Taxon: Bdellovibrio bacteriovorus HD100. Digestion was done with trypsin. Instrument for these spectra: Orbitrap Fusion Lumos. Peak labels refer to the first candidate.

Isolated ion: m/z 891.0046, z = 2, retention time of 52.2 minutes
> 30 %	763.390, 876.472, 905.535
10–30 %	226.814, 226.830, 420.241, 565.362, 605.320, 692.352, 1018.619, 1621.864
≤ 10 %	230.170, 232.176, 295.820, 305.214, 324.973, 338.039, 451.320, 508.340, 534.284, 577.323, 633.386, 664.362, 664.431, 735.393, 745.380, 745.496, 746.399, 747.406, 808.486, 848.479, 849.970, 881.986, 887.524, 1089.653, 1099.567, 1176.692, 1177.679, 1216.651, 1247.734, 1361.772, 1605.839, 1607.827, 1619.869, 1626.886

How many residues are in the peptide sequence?
13 amino acid residues.

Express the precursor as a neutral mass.
M = (m/z − 1.00728) × 2 = 1779.995 Da.

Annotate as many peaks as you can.
451.320 is y1 +K[TMTpro] | 508.340 is y2 +G | 565.362 is y3 +G | 664.431 is y4 +V | 808.486 is y6 +GS | 905.535 is y7 +P | 1018.619 is y8 +L | 1089.653 is y9 +A | 1176.692 is y10 +S | 1247.734 is y11 +A | 1361.772 is y12 +N | 420.241 is b1 +[TMTpro]-D | 534.284 is b2 +N | 605.320 is b3 +A | 692.352 is b4 +S | 763.390 is b5 +A | 876.472 is b6 +L | 1216.651 is b10 | 887.524 is y7-H2O | 745.380 is b5-H2O | 1099.567 is b9-H2O | 577.323 is a3 | 664.362 is a4 | 735.393 is a5 | 848.479 is a6 | 305.214 is tag ion

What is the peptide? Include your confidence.
[TMTpro]-DNASALPGSVGGK[TMTpro]
Conf.: 99%

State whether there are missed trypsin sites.
None were missed.

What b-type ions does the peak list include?
b1, b2, b3, b4, b5, b6 and b10.

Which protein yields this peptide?
Putative UVB-resistance protein (Bd2486, Q6MKB8), residues 494 to 506.

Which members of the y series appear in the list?
y1, y2, y3, y4, y6, y7, y8, y9, y10, y11 and y12.